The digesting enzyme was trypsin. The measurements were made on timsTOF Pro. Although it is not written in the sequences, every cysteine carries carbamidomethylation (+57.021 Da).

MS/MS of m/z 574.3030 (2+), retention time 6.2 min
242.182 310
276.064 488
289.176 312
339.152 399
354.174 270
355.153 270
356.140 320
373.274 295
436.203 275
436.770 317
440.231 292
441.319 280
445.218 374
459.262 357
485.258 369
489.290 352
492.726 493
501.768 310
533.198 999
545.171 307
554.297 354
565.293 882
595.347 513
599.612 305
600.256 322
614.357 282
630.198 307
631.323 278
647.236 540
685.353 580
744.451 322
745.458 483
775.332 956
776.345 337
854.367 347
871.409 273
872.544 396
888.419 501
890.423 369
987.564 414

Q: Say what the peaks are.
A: 373.274 -> y3 +ILK, 744.451 -> y6 +ENK, 872.544 -> y7 +K, 436.770 -> y7 2+, 987.564 -> y8 +D, 276.064 -> b2 +CD, 533.198 -> b4 +KE, 647.236 -> b5 +N, 775.332 -> b6 +K, 888.419 -> b7 +I, 242.182 -> y2-H2O, 630.198 -> b5-NH3, 436.203 -> b7-NH3 2+, 565.293 -> precursor-H2O 2+

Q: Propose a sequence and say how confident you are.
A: CDKENKILK (prob. 0.99)

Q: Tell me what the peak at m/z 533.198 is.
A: The ion b4 gives the peak at m/z 533.198; it corresponds to the first 4 residues (CDKE), charge 1+.

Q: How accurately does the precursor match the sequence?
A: Against the calculated m/z of 574.3106, the error is -13.3 ppm.

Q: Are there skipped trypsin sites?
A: Total missed: 2 (after K3 and K6).